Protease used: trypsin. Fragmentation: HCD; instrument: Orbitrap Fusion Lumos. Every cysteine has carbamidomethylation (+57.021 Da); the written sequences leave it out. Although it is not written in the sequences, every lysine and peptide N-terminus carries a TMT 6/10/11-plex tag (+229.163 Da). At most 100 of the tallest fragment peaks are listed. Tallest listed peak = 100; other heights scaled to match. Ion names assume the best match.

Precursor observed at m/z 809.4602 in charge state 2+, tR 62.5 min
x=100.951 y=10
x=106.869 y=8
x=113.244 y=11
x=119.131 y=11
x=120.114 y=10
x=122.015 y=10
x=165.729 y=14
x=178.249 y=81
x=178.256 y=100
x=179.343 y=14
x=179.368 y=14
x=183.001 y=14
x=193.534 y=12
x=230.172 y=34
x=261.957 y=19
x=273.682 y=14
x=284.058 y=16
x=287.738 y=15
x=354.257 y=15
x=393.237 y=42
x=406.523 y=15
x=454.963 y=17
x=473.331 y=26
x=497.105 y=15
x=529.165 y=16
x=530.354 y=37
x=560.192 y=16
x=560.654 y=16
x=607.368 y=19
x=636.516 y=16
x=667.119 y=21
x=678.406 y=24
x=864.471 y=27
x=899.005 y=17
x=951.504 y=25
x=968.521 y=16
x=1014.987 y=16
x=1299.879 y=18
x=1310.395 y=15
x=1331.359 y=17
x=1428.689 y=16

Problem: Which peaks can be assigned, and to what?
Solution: whole tag (230.17), b1 (393.24), y2 (473.33), y3 (530.35), b3 (607.37), b4 (678.41), b6 (864.47), b7 (951.50)

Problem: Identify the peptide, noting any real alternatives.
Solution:
- YLTAGESHGPK (confidence 99%)

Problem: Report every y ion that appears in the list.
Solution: y2 and y3.

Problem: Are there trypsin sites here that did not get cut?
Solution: The peptide contains none.